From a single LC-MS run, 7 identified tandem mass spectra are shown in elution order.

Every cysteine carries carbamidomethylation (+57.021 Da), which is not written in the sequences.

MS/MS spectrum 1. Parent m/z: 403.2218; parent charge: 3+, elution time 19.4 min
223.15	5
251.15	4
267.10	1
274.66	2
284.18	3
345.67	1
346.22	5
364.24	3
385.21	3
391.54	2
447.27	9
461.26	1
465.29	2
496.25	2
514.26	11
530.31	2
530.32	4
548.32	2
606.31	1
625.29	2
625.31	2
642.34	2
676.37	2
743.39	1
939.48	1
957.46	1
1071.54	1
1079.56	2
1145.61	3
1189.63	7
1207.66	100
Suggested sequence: HILTTQTEHK [almost certain]
Molecular formula: C52H86N16O17 | Mass error: +6.5 ppm | Backbone bonds with an ion: 4 of 9 | From protein: Cysteine desulfurase (XELAEV_18043950mg, A0A974BXY4) | Measured neutral mass: 1206.644 Da
Fragment annotation: y2+ at 284.18, b2+ at 251.15, b3+ at 364.24, b4+ at 465.29, y5-NH3+ at 625.31, p+ at 1207.66

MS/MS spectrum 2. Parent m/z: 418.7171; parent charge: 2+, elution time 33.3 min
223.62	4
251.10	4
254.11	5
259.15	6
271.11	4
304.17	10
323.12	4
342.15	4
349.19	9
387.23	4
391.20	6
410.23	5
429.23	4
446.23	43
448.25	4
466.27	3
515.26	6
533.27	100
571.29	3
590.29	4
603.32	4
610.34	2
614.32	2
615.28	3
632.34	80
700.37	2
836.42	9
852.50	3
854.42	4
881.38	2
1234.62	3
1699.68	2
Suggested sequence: GFVSPSSR [almost certain]
Molecular formula: C36H57N11O12 | Mass error: +1.0 ppm | Backbone bonds with an ion: 4 of 7 | From protein: Replication timing regulatory factor 1 S homeolog (rif1.S, I6N3H5) | Measured neutral mass: 835.420 Da
Fragment annotation: y3+ at 349.19, y4+ at 446.23, y4++ at 223.62, y5+ at 533.27, y6+ at 632.34, b3+ at 304.17, b4+ at 391.20, y5-H2O+ at 515.26, y6-H2O+ at 614.32

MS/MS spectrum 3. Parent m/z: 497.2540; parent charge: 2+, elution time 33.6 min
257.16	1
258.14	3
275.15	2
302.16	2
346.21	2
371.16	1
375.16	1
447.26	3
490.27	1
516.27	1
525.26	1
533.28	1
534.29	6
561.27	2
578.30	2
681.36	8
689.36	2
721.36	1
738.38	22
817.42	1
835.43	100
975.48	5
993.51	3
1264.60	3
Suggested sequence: GTPGFSTAQK [almost certain]
Molecular formula: C43H68N12O15 | Mass error: +0.7 ppm | Backbone bonds with an ion: 6 of 9 | Measured neutral mass: 992.493 Da
Fragment annotation: y3+ at 346.21, y4+ at 447.26, y5+ at 534.29, y6+ at 681.36, y7+ at 738.38, y8+ at 835.43, y2-NH3+ at 258.14, y5-H2O+ at 516.27, y7-NH3+ at 721.36, y8-H2O+ at 817.42, p+ at 993.51, int. PGFSTA at 561.27

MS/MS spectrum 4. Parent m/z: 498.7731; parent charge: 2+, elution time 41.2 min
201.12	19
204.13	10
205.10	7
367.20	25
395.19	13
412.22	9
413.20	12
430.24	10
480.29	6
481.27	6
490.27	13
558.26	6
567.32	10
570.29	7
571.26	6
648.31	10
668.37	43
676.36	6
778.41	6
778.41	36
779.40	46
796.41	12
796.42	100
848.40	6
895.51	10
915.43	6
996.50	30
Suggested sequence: TVQTSLYGK [almost certain]
Molecular formula: C44H73N11O15 | Mass error: +2.9 ppm | Backbone bonds with an ion: 7 of 8 | From protein: Monofunctional C1-tetrahydrofolate synthase, mitochondrial (mthfd1l.L, A0A974CUW0) | Measured neutral mass: 995.532 Da
Fragment annotation: y2+ at 204.13, y3+ at 367.20, y4+ at 480.29, y5+ at 567.32, y6+ at 668.37, y7+ at 796.42, y8+ at 895.51, b2+ at 201.12, b4+ at 430.24, y7-H2O+ at 778.41, y7-NH3+ at 779.40, b4-H2O+ at 412.22, b4-NH3+ at 413.20, p-NH3++ at 490.27

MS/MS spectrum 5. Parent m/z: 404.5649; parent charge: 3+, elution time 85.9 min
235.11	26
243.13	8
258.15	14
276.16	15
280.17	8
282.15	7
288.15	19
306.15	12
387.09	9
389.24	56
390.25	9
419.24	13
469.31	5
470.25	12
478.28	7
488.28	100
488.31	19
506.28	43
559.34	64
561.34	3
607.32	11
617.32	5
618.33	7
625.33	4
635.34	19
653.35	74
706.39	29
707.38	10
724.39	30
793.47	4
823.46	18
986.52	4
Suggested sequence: HPALSFAVLEK [almost certain]
Molecular formula: C57H90N14O15 | Mass error: +1.5 ppm | Backbone bonds with an ion: 7 of 10 | From protein: L-2-hydroxyglutarate dehydrogenase, mitochondrial (XELAEV_18039619mg, A0A974C7W8) | Measured neutral mass: 1210.673 Da
Fragment annotation: y2+ at 276.16, y3+ at 389.24, y4+ at 488.31, y5+ at 559.34, y5++ at 280.17, b3+ at 306.15, b4+ at 419.24, b5+ at 506.28, b6+ at 653.35, b8+ at 823.46, y2-H2O+ at 258.15, b3-H2O+ at 288.15, int. LE at 243.13

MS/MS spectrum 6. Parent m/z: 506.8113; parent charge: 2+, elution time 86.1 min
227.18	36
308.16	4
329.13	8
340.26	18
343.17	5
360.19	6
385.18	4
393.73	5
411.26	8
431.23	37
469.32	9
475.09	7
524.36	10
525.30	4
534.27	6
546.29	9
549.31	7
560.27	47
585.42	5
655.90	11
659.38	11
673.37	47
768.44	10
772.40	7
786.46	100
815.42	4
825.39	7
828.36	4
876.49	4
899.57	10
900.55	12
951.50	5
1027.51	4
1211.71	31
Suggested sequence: ILLLEAGQR [almost certain]
Molecular formula: C45H81N13O13 | Mass error: +0.4 ppm | Backbone bonds with an ion: 5 of 8 | Measured neutral mass: 1011.608 Da
Fragment annotation: y3+ at 360.19, y4+ at 431.23, y5+ at 560.27, y6+ at 673.37, y7+ at 786.46, y7++ at 393.73, b2+ at 227.18, b3+ at 340.26, y3-NH3+ at 343.17, y7-H2O+ at 768.44

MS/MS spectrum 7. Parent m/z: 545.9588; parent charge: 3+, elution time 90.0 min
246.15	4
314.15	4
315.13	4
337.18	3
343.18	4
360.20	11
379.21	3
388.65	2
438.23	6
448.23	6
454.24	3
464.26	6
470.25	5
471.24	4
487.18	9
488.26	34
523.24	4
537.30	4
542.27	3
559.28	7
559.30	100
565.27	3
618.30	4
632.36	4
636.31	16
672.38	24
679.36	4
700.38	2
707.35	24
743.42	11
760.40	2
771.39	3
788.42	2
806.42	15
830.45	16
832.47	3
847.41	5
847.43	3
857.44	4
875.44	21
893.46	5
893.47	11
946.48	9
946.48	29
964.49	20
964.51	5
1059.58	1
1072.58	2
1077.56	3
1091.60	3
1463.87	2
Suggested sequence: DGAAIHAAVSAIAQNAR [almost certain]
Molecular formula: C68H114N24O23 | Mass error: +3.5 ppm | Backbone bonds with an ion: 10 of 16 | Measured neutral mass: 1634.855 Da
Fragment annotation: y3+ at 360.20, y4+ at 488.26, y5+ at 559.30, y6+ at 672.38, y7+ at 743.42, y8+ at 830.45, b4+ at 315.13, b6+ at 565.27, b7+ at 636.31, b8+ at 707.35, b9+ at 806.42, b10+ at 893.46, b11+ at 964.49, b12+ at 1077.56, y3-NH3+ at 343.18, y4-H2O+ at 470.25, y4-NH3+ at 471.24, y5-NH3+ at 542.27, b7-H2O+ at 618.30, b10-H2O+ at 875.44, b10-H2O++ at 438.23, b11-H2O+ at 946.48, b12-H2O+ at 1059.58, a8+ at 679.36, int. AQN at 314.15

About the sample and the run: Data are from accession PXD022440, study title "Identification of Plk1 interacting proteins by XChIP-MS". The analysed material came from Xenopus laevis. Sample details: material: chromatin immunoprecipitate from sperm nuclei replicated in egg extract; extract: formaldehyde cross-linked chromatin immunoprecipitation, in-gel tryptic digest. The protease used was trypsin. The measurements were made on TripleTOF 4600.